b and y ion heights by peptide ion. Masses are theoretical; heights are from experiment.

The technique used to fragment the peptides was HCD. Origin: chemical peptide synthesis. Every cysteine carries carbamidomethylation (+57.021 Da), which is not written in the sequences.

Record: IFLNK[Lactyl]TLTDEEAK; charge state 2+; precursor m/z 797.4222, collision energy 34
147.113 (int. 396) y_1+;
218.150 (int. 276) y_2+;
261.160 (int. 1000) b_2+;
347.193 (int. 126) y_3+;
374.244 (int. 94) b_3+;
476.235 (int. 240) y_4+;
591.262 (int. 171) y_5+;
692.310 (int. 458) y_6+;
805.394 (int. 412) y_7+;
906.441 (int. 781) y_8+;
1106.558 (int. 359) y_9+;
1220.600 (int. 470) y_10+;
1333.685 (int. 403) y_11+

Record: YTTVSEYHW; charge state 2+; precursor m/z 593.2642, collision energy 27
205.097 (int. 160) y_1+;
265.118 (int. 370) b_2+;
342.156 (int. 260) y_2+;
366.166 (int. 60) b_3+;
410.685 (int. 10) y_6++;
465.234 (int. 20) b_4+;
505.219 (int. 140) y_3+;
552.266 (int. 20) b_5+;
634.262 (int. 90) y_4+;
721.294 (int. 760) y_5+;
820.362 (int. 400) y_6+;
921.410 (int. 1000) y_7+;
1022.458 (int. 260) y_8+

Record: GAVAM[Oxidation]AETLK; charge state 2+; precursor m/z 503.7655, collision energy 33
129.066 (int. 171) b_2+;
147.113 (int. 362) y_1+;
228.134 (int. 378) b_3+;
260.197 (int. 135) y_2+;
299.171 (int. 66) b_4+;
354.683 (int. 54) y_6++;
361.245 (int. 196) y_3+;
390.202 (int. 120) y_7++;
439.736 (int. 49) y_8++;
490.287 (int. 125) y_4+;
561.324 (int. 446) y_5+;
646.286 (int. 26) b_7+;
708.360 (int. 505) y_6+;
779.397 (int. 1000) y_7+;
878.465 (int. 141) y_8+

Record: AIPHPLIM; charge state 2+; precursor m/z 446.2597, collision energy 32
150.058 (int. 950) y_1+;
185.128 (int. 370) b_2+;
263.142 (int. 420) y_2+;
376.226 (int. 70) y_3+;
419.240 (int. 140) b_4+;
473.279 (int. 1000) y_4+;
629.377 (int. 220) b_6+;
707.391 (int. 350) y_6+;
742.461 (int. 140) b_7+

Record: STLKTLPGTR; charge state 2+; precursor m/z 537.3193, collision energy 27
175.119 (int. 50) y_1+;
189.087 (int. 110) b_2+;
302.171 (int. 30) b_3+;
333.188 (int. 30) y_3+;
386.737 (int. 320) y_7++;
430.241 (int. 440) y_4+;
443.279 (int. 320) y_8++;
493.803 (int. 90) y_9++;
531.314 (int. 130) b_5+;
543.325 (int. 300) y_5+;
644.373 (int. 1000) y_6+;
772.468 (int. 280) y_7+;
885.552 (int. 80) y_8+

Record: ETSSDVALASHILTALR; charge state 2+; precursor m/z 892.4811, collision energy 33
175.119 (int. 187) y_1+;
231.098 (int. 76) b_2+;
288.203 (int. 78) y_2+;
318.130 (int. 17) b_3+;
359.240 (int. 85) y_3+;
405.162 (int. 8) b_4+;
455.777 (int. 28) y_8++;
460.288 (int. 155) y_4+;
491.296 (int. 41) y_9++;
520.189 (int. 166) b_5+;
547.838 (int. 56) y_10++;
573.372 (int. 211) y_5+;
583.356 (int. 90) y_11++;
619.257 (int. 57) b_6+;
632.890 (int. 74) y_12++;
686.456 (int. 172) y_6+;
690.294 (int. 67) b_7+;
690.404 (int. 31) y_13++;
733.920 (int. 46) y_14++;
777.436 (int. 76) y_15++;
803.378 (int. 29) b_8+;
823.515 (int. 279) y_7+;
827.960 (int. 21) y_16++;
910.547 (int. 636) y_8+;
981.584 (int. 984) y_9+;
1094.668 (int. 699) y_10+;
1098.506 (int. 36) b_11+;
1165.705 (int. 1000) y_11+;
1211.590 (int. 37) b_12+;
1264.774 (int. 193) y_12+;
1324.674 (int. 31) b_13+;
1379.801 (int. 146) y_13+;
1466.833 (int. 112) y_14+;
1553.865 (int. 88) y_15+;
1609.843 (int. 19) b_16+

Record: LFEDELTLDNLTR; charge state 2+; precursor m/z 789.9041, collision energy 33
175.119 (int. 1000) y_1+;
261.160 (int. 419) b_2+;
503.294 (int. 467) y_4+;
731.405 (int. 228) y_6+;
832.452 (int. 849) y_7+;
945.536 (int. 360) y_8+;
1074.579 (int. 376) y_9+;
1189.606 (int. 467) y_10+;
1318.649 (int. 467) y_11+

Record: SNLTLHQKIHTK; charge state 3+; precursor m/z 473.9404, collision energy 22
202.082 (int. 354) b_2+;
248.160 (int. 15) y_2+;
315.166 (int. 62) b_3+;
377.732 (int. 31) y_6++;
446.262 (int. 77) y_7++;
502.804 (int. 169) y_8++;
553.327 (int. 584) y_9++;
586.830 (int. 15) b_10++;
609.870 (int. 1000) y_10++;
666.891 (int. 108) y_11++

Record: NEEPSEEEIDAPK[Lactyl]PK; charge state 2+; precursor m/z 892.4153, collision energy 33
147.113 (int. 65) y_1+;
244.093 (int. 701) b_2+;
244.166 (int. 262) y_2+;
373.135 (int. 436) b_3+;
444.282 (int. 59) y_3+;
541.334 (int. 522) y_4+;
612.372 (int. 521) y_5+;
614.309 (int. 18) y_10++;
706.351 (int. 293) y_12++;
727.398 (int. 339) y_6+;
815.305 (int. 18) b_7+;
840.483 (int. 211) y_7+;
969.525 (int. 246) y_8+;
1098.568 (int. 243) y_9+;
1227.610 (int. 144) y_10+;
1314.642 (int. 239) y_11+;
1411.695 (int. 1000) y_12+;
1540.738 (int. 66) y_13+